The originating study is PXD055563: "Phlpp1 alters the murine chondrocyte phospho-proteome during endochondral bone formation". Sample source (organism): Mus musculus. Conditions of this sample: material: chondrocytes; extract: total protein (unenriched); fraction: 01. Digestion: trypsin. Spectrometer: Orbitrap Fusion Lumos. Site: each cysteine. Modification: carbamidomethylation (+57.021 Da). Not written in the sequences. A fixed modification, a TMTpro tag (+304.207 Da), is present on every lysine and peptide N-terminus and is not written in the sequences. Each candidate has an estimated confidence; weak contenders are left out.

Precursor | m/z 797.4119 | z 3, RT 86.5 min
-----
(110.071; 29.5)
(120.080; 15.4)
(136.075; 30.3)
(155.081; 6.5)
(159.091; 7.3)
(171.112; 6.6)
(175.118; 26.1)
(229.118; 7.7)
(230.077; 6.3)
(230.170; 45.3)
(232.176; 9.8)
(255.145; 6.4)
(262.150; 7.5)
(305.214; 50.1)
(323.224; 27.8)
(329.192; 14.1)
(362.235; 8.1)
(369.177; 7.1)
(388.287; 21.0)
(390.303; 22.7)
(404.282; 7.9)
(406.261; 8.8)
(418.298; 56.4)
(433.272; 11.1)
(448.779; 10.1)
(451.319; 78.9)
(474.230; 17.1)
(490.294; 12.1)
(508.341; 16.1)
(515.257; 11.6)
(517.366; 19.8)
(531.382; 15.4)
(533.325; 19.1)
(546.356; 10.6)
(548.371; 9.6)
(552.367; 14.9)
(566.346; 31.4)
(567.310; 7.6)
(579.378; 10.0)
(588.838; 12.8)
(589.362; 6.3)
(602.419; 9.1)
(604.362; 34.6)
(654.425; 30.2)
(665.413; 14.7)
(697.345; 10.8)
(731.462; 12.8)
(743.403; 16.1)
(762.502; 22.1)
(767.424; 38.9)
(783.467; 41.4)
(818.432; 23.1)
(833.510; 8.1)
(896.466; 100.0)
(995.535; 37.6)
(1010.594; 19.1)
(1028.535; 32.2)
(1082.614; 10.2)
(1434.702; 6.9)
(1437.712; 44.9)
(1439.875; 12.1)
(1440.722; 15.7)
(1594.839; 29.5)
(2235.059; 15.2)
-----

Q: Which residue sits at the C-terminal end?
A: Residue: lysine (K).

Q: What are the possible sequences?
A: IDAYEVVEGSNDEVDK
Confidence: almost certain, 99%

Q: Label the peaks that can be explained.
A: 451.319 = y1; 566.346 = y2; 665.413 = y3; 418.298 = b1; 533.325 = b2; 604.362 = b3; 767.424 = b4; 896.466 = b5; 995.535 = b6; 390.303 = a1; 136.075 = Imm-Y; 305.214 = cleaved tag

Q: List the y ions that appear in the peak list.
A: y1, y2 and y3.

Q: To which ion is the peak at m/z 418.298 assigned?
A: Peak m/z 418.298 -> b1: the first residue (I), charge 1+.

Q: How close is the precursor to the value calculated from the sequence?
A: The theoretical m/z is 797.4121, which gives an error of -0.3 ppm.

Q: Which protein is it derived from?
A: Pleckstrin homology domain-containing family G member 5 (Plekhg5, Q66T02), residues 615 to 630.